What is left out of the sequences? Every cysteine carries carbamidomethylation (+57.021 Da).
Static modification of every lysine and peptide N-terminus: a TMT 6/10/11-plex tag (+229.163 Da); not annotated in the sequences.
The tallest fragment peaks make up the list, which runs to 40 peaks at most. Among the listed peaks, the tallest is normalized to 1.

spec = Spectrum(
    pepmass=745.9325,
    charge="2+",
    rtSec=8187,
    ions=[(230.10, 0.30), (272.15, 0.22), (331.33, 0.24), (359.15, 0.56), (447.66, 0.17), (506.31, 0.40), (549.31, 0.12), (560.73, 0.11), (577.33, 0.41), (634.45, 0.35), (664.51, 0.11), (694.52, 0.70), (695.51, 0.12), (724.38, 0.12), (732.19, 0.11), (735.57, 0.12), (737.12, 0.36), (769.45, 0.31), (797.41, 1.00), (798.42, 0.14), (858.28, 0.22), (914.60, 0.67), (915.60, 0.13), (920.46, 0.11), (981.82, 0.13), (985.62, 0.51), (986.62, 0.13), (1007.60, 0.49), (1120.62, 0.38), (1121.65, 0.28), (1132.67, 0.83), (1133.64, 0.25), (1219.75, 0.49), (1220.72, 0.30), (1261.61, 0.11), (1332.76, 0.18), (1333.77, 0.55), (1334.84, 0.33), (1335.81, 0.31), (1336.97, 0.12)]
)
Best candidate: EFAGYPLLVPR
Certainty: confident, 99%
Mods: only the fixed ones
Precursor mass error: +0.6 ppm
Share of listed intensity explained: 73%
From protein: Protein phosphatase 1 regulatory subunit 29 (ELFN2, Q5R3F8)
Residues: 220-230
Protein's organism: Homo sapiens
Measured neutral mass: 1489.850 Da
Order not fixed by the main ion series: P6-L7, P10-R11
Peak assignments:
272.15 y2
331.33 a1
359.15 b1
506.31 b2
549.31 a3
577.33 b3
634.45 b4
694.52 y6
695.51 y6 M+1
737.12 parent-H2O++
797.41 b5
798.42 b5 M+1
914.60 y8
915.60 y8 M+1
985.62 y9
986.62 y9 M+1
1007.60 b7
1120.62 b8
1121.65 b8 M+1
1132.67 y10
1133.64 y10 M+1
1219.75 b9
1220.72 b9 M+1

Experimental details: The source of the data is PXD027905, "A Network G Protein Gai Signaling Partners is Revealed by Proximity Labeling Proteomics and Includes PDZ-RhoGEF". The sample originates from Homo sapiens. Protease used: trypsin. Run on Orbitrap Fusion, fragmented with CID. The fragment scans are low resolution (about ±0.5 m/z).